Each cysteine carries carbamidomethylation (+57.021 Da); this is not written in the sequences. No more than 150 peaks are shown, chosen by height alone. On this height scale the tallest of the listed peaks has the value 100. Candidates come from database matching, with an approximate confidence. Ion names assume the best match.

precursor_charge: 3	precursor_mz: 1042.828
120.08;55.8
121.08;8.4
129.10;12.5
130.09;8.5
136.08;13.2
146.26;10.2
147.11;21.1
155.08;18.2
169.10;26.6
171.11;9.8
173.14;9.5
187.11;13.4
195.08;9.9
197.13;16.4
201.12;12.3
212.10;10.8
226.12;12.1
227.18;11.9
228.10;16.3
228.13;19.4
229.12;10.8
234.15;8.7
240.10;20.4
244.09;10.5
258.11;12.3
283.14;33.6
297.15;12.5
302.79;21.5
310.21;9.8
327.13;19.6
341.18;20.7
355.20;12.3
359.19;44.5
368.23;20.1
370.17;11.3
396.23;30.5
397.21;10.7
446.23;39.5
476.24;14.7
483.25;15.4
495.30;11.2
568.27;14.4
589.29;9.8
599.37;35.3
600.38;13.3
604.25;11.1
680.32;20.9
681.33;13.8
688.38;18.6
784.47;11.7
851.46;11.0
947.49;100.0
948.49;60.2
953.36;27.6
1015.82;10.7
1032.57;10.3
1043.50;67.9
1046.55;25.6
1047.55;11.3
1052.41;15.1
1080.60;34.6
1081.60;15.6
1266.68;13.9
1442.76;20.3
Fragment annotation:
120.08 imm(F)
121.08 imm(F)+i
129.10 y_1-18
130.09 y_1-17
136.08 imm(Y)
147.11 y_1
155.08 internal PG
169.10 internal PA
171.11 internal GI
195.08 b_2-17
197.13 internal VP
201.12 internal IS
212.10 b_2
228.13 internal NI
229.12 internal VE
240.10 internal EQ-18
258.11 internal EQ
283.14 internal PAN
297.15 y_5^2
310.21 internal IVP
327.13 b_3
341.18 y_3-18
355.20 internal PGIS
359.19 y_3
370.17 internal SPAN
396.23 internal PANI
397.21 y_7^2
446.23 y_4
495.30 internal PANIV
604.25 b_5
680.32 y_6
681.33 y_6+i
947.49 y_9
948.49 y_9+i
953.36 b_8
1046.55 y_10
1047.55 y_10+i
Candidate: NPDNYFSDVEQAAFSPANIVPGISFSPDK - probable, 90%
Mods: none
Formula: C141H204N34O47
Intensity explained: 64%
Backbone bonds with an ion: 12 of 28
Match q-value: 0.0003
Measured neutral mass: 3125.462 Da
Order taken from the database: N1-P2, N4-Y5, F6-D8, V9-I19, P21-G22, P27-D28

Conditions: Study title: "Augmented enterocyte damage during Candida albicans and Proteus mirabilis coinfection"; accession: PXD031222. Organisms in this study: Candida albicans and Proteus mirabilis HI4320. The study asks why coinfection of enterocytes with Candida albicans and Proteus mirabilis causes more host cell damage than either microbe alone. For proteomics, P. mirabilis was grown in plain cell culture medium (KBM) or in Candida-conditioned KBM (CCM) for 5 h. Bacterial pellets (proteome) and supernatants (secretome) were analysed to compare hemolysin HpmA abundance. The sample: strain: HI4320; medium: KBM cell culture medium; treatment: none (unconditioned medium); time: 5 h. The proteins had been digested by trypsin. Run on Q Exactive HF.